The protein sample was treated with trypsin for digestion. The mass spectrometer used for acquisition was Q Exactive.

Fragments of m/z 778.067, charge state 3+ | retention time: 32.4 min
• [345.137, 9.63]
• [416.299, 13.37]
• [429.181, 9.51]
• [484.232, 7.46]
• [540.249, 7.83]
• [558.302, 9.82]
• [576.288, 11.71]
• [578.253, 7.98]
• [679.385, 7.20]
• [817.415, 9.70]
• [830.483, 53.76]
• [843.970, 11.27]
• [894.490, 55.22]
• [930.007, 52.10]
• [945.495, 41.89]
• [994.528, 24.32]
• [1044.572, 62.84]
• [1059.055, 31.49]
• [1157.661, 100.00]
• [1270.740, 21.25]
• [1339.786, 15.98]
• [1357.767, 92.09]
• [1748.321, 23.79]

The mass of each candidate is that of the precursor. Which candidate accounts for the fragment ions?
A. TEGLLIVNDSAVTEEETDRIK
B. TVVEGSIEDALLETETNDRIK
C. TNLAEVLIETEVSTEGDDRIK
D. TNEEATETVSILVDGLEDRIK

Choice D, TNEEATETVSILVDGLEDRIK. Count of matched b and y ions: 1 for A, 1 for B, 2 for C and 14 for D.

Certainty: near certain
Peak labels: 416.299 y3 +RIK | 830.483 y7 | 945.495 y8 +D | 1044.572 y9 +V | 1157.661 y10 +L | 1270.740 y11 +I | 1357.767 y12 +S | 679.385 y12^2 | 843.970 y15^2 +ETV | 894.490 y16^2 +T | 930.007 y17^2 +A | 994.528 y18^2 +E | 1059.055 y19^2 +E | 345.137 b3 +TNE